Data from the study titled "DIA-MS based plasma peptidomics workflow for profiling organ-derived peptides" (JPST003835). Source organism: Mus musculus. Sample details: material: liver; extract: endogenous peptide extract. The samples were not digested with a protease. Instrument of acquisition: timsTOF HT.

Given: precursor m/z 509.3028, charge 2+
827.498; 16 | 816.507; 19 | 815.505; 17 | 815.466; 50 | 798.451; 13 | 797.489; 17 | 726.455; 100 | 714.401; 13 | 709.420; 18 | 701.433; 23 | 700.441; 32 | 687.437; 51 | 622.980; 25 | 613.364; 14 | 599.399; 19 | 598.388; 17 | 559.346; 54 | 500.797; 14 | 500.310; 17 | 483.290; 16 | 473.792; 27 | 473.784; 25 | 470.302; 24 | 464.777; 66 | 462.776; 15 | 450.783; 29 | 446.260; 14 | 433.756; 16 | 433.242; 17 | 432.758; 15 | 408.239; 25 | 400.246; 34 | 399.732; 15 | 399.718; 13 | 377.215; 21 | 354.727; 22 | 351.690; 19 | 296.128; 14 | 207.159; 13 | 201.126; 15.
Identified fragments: b8++ at 464.777, y5 at 559.346, y6 at 687.437, b7 at 815.466, b6 at 700.441, b7++ at 408.239, int. KLDL at 470.302, y7-H2O at 797.489, y7 at 815.505, b7-NH3 at 798.451, b7-NH3++ at 399.718
Hits: {"TTQKKLDLA": 0.99}
PTMs: none
Calculated monoisotopic mass: 1016.5866 Da
Precursor mass error: +4.4 ppm
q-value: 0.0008
Protein's organism: Mus musculus
Stretches of unproven order: K5-L6